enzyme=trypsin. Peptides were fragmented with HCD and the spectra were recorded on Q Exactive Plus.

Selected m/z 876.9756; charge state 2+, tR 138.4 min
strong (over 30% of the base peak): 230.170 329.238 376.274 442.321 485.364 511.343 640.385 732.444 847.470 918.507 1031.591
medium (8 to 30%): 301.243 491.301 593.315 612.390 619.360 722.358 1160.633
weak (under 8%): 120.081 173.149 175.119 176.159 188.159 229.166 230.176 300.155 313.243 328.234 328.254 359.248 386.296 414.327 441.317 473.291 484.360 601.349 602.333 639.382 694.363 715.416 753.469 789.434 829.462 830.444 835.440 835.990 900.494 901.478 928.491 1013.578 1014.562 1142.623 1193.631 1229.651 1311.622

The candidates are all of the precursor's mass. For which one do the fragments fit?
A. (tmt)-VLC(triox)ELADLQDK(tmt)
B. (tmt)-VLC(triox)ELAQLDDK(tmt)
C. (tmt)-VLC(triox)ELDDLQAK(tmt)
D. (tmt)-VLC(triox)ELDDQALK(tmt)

A, peptide (tmt)-VLC(triox)ELADLQDK(tmt). b and y ions matched in the spectrum: 14 for A, 12 for B, 10 for C and 10 for D.

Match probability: 90%
Peak labels: 442.321 (b2), 329.238 (b1), 376.274 (y1), 230.170 (intact tag), 1031.591 (y7), 918.507 (y6), 732.444 (y4), 847.470 (y5), 722.358 (b4), 491.301 (y2), 1160.633 (y8), 301.243 (a1), 619.360 (y3), 593.315 (b3), 1142.623 (y8-H2O), 414.327 (a2), 694.363 (a4), 602.333 (y3-NH3), 1013.578 (y7-H2O), 830.444 (y5-NH3), 300.155 (int(LAD)), 829.462 (y5-H2O), 835.440 (b5), 1014.562 (y7-NH3), 473.291 (y2-H2O), 601.349 (y3-H2O), 901.478 (y6-NH3), 900.494 (y6-H2O), 359.248 (y1-NH3), 715.416 (y4-NH3), 1311.622 (y9)